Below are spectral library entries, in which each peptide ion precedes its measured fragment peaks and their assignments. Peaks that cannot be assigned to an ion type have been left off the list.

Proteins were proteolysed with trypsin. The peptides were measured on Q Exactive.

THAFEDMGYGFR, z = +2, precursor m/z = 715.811
110.071	45	immonium H
120.081	13	immonium F
136.075	8	immonium Y
158.092	5	y1-NH3
175.118	17	y1
181.107	9	int. HA-CO
191.117	2	int. AF-CO
205.096	1	int. GF
209.104	14	int. HA
211.119	13	a2
219.112	2	int. AF
221.102	8	b2-H2O
239.113	100	b2
278.113	2	int. GYG
292.139	9	b3-H2O
305.161	1	y2-NH3
310.150	30	b3
322.185	2	y2
362.180	5	y3-NH3
379.207	2	y3
392.143	4	int. FED
582.260	1	y5-NH3
599.290	6	y5
665.280	2	y11²⁺
713.302	2	y6-NH3
730.331	60	y6
845.359	16	y7
974.399	22	y8
1121.467	35	y9
1192.504	97	y10
Confidence: 99%

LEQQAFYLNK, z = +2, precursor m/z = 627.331
102.055	31	immonium E
120.081	100	immonium F
129.103	78	y1-H2O
130.086	33	y1-NH3
136.076	59	immonium Y
147.113	37	y1
215.140	68	a2
243.135	29	b2
244.129	7	y2-NH3
261.156	46	y2
347.173	6	int. QAF
371.192	5	b3
374.240	28	y3
382.176	21	int. AFY
482.226	5	b4-NH3
537.302	19	y4
755.408	18	y6
866.434	8	y7-NH3
Confidence: 99%